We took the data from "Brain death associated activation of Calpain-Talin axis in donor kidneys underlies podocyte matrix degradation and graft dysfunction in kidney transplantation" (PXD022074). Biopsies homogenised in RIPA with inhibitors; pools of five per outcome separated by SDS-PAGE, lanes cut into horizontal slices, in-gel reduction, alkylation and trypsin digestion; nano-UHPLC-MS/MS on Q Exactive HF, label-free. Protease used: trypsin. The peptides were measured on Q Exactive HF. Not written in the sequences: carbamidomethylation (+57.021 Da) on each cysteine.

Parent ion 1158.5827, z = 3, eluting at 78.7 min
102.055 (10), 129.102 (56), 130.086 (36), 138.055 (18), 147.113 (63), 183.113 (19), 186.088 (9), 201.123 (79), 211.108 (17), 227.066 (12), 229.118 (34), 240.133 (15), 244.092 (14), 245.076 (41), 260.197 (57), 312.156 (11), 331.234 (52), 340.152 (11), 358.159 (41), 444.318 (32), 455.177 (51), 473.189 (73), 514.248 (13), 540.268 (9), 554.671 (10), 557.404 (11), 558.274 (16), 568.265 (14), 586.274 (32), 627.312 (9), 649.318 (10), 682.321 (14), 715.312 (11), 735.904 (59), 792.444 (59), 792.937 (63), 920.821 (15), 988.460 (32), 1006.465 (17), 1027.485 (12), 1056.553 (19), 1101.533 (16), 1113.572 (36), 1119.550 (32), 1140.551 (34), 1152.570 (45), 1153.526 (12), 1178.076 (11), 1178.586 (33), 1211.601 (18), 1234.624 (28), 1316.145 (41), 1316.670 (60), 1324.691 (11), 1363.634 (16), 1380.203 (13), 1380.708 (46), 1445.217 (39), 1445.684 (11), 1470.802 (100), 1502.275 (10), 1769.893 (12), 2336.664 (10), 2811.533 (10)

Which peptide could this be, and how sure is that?
EVEDIEKYLEDQVNADLPCEIEREILALK
Match confidence: 99%

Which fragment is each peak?
147.11 is y1 +K; 260.20 is y2 +L; 331.23 is y3 +A; 444.32 is y4 +L; 557.40 is y5 +I; 1470.80 is y12; 735.90 is y12++; 792.44 is y13++ +L; 1113.57 is y19++; 1178.08 is y20++ +E; 1234.62 is y21++ +L; 1316.15 is y22++ +Y; 1380.20 is y23++ +K; 229.12 is b2 +EV; 358.16 is b3 +E; 473.19 is b4 +D; 586.27 is b5 +I; 715.31 is b6 +E; 1006.47 is b8 +KY; 1119.55 is b9 +L; 1363.63 is b11 +ED; 682.32 is b11++; 129.10 is y1-H2O; 130.09 is y1-NH3; 211.11 is b2-H2O; 340.15 is b3-H2O; 455.18 is b4-H2O; 568.27 is b5-H2O; 988.46 is b8-H2O; 1101.53 is b9-H2O; 102.06 is a1; 201.12 is a2; 558.27 is a5; 1152.57 is parent-H2O+++; 186.09 is internal NA; 227.07 is internal ED-H2O; 244.09 is internal DQ; 245.08 is internal ED